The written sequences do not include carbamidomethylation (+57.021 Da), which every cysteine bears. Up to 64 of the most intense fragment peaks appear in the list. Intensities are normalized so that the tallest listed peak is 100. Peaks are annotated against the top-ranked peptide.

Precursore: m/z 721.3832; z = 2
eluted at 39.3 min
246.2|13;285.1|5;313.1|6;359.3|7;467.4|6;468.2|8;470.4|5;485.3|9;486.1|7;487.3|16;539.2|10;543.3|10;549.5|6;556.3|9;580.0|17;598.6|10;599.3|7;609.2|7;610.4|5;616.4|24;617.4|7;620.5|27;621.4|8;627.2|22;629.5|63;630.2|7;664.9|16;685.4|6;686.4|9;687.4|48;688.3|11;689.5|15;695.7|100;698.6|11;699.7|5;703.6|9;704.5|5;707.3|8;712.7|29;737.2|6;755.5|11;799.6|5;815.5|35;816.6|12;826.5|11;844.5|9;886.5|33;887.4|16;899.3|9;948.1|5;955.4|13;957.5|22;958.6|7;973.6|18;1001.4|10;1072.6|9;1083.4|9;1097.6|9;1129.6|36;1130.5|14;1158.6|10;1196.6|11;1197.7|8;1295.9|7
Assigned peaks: y2 (246.2); y3 (359.3); y4 (487.3); y5 (616.4); y6 (687.4); y7 (815.5); y8 (886.5); y9 (957.5); y10 (1072.6); y11 (1129.6); y12++ (629.5); y13++ (664.9); b3 (313.1); b5 (485.3); b6 (556.3); b7 (627.2); b8 (755.5); b9 (826.5); b10 (955.4); b11 (1083.4); b12 (1196.6); y12-H2O++ (620.5); b5-H2O (467.4); b5-NH3 (468.2); b7-H2O (609.2); a3 (285.1); precursor-H2O++ (712.7); y5 13C (617.4); y6 13C (688.3); y7 13C (816.6); y8 13C (887.4); y9 13C (958.6); y11 13C (1130.5); b12 13C (1197.7)
Sequences that fit: {"LAQGDAAQAEQLAR": 0.99}
Theoretical neutral mass: 1440.7321 Da | Precursor mass error: +13.7 ppm | Share of listed intensity explained: 62% | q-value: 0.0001 | Residues whose order the peaks leave open: A13-R14

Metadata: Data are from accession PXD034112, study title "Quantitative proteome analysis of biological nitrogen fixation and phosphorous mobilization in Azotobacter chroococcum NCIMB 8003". The sample: organism: Azotobacter chroococcum; strain: NCIMB 8003; material: cells. The proteins underwent trypsin digestion. Fragmentation: CID; instrument: Orbitrap Fusion. Expect fragment mass errors of up to 0.5 m/z.